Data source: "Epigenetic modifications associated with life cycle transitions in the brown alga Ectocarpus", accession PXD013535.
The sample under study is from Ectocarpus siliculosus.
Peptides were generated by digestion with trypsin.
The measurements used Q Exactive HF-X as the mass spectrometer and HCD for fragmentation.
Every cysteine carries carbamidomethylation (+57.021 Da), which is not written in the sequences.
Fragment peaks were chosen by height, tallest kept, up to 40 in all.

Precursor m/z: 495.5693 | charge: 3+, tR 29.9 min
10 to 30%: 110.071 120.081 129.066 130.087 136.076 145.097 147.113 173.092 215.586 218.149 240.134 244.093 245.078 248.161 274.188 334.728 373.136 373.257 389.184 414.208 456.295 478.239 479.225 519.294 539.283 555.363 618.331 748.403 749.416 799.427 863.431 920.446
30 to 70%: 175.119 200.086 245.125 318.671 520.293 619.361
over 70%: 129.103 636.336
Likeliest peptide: M[Oxidation]SDEEKLPYQTK (high)
Modified residues: oxidation on M1
Molecular formula: C63H101N15O24S
Theoretical neutral mass: 1483.6865 Da
Precursor error: -0.3 ppm
Explained intensity: 37%
Species: Ectocarpus siliculosus
Order not fixed by the main ion series: M1-K6, Y9-Q10
What each peak is:
| m/z | ion |
|---|---|
| 129.103 | y1-H2O |
| 636.336 | y5 |
| 318.671 | y5(2+) |
| 147.113 | y1 |
| 136.076 | imm(Y) |
| 130.087 | y1-NH3 |
| 389.184 | int. PYQ |
| 539.283 | y4 |
| 749.416 | y6 |
| 248.161 | y2 |
| 618.331 | y5-H2O |
Likely also present: AGDEVM[Oxidation]VVR, charge 2, m/z 496.25; its peaks: b2 129.066, y1 175.119, b3 244.093, y2 274.188, b4 373.136, y3 373.257, y4 520.293, y5 619.361, y6 748.403, y7 863.431, y8 920.446